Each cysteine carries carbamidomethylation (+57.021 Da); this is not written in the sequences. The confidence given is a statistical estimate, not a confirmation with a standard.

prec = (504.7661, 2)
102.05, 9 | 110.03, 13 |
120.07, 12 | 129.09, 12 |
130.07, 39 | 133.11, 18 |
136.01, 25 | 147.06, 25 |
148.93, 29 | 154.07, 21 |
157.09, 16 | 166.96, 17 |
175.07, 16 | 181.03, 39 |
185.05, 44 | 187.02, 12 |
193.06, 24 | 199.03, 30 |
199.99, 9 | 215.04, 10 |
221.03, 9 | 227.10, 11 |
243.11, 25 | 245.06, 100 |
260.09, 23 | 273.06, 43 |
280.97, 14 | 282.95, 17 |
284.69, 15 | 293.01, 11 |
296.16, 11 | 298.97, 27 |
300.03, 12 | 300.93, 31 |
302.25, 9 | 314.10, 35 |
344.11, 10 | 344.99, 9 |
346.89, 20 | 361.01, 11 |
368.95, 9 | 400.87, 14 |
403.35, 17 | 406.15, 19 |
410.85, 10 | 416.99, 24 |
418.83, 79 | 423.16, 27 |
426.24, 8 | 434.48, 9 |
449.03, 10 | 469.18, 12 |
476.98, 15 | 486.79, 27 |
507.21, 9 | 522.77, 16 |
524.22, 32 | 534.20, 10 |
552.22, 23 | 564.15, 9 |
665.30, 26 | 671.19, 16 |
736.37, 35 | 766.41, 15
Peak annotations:
m/z 245.06: b2
m/z 423.16: y3
m/z 665.30: y5
m/z 147.06: y1
m/z 243.11: y2-NH3
m/z 136.01: immonium Y
m/z 260.09: y2
m/z 552.22: y4
m/z 406.15: y3-NH3
m/z 534.20: y4-H2O
m/z 344.11: b3
Best match: DEVIEYLK (very strong)
Modified residues: none
Chemical formula: C46H73N9O16
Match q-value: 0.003
Observed mass: 1007.518 Da
Termini: one end was not made by the enzyme
Order taken from the database: D1-E2

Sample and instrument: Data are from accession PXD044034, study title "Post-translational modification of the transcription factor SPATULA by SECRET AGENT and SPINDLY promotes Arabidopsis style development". Sample source (organism): Arabidopsis thaliana. Peptides were produced with trypsin as the protease. Acquired on Orbitrap Fusion with HCD. The fragment scans are low resolution (about ±0.5 m/z).